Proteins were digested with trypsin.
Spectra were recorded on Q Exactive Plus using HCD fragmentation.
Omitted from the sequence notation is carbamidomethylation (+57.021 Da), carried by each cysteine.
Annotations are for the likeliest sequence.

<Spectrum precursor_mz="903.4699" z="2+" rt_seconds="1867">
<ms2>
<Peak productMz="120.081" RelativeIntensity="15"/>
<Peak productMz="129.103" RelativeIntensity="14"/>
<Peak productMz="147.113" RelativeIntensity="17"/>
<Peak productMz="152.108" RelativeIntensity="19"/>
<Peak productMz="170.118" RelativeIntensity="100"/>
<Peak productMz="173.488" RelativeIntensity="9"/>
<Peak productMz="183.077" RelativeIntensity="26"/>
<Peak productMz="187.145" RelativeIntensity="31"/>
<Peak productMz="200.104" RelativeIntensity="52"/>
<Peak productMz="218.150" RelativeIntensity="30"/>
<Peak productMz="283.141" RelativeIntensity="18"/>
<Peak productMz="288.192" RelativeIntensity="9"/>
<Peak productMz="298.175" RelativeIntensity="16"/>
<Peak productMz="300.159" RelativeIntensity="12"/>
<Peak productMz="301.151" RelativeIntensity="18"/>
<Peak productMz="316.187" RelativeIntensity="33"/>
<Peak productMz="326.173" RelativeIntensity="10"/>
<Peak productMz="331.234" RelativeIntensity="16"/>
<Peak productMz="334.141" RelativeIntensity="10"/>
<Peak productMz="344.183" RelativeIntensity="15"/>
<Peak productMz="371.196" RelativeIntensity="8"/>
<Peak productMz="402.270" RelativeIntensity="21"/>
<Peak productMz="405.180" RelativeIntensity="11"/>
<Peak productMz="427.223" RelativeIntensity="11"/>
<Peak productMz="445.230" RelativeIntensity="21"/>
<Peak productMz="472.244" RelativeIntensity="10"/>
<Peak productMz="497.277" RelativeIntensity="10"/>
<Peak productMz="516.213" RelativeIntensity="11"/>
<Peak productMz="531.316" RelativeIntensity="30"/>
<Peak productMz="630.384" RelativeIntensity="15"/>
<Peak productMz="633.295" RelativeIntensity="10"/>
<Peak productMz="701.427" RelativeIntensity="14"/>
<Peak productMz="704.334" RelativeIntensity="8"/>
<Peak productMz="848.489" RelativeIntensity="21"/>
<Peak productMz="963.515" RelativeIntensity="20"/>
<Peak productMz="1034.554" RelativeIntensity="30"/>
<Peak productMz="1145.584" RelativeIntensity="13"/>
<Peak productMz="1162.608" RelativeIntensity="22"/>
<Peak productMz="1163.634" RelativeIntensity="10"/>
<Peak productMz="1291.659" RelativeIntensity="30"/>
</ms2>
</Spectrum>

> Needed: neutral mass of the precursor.
Using (m/z − 1.00728) × 2, the mass is 1804.925 Da.

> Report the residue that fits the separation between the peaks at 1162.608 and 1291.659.
A gap of 129.051 fits glutamate (E), residue mass 129.043.

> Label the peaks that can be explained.
ion	m/z
y(1)	147.113
y(2)	218.150
y(3)	331.234
y(4)	402.270
y(5)	531.316
y(6)	630.384
y(7)	701.427
y(8)	848.489
y(9)	963.515
y(10)	1034.554
y(11)	1162.608
y(12)	1291.659
b(2)	200.104
b(3)	301.151
y(1)-H2O	129.103
y(11)-NH3	1145.584
b(2)-NH3	183.077
b(3)-H2O	283.141
b(4)-H2O	497.277
internal TK[hydroxyisobutyryl]-CO	288.192
internal TK[hydroxyisobutyryl]-H2O	298.175
internal TK[hydroxyisobutyryl]	316.187
internal K[hydroxyisobutyryl]E-H2O	326.173
internal ADF	334.141
internal K[hydroxyisobutyryl]E	344.183
internal AVEA	371.196
internal ADFA	405.180
internal TK[hydroxyisobutyryl]E-H2O	427.223
internal TK[hydroxyisobutyryl]E	445.230
internal K[hydroxyisobutyryl]EQ	472.244
imm. F	120.081

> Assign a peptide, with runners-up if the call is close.
AQTK[hydroxyisobutyryl]EQADFAVEALAK
ID confidence: very likely

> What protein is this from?
Myosin-10 (Myh10, Q61879), residues 411 to 426.

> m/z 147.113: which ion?
Peak m/z 147.113 -> y(1): the last residue (K), charge 1+.

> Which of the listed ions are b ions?
b2 and b3.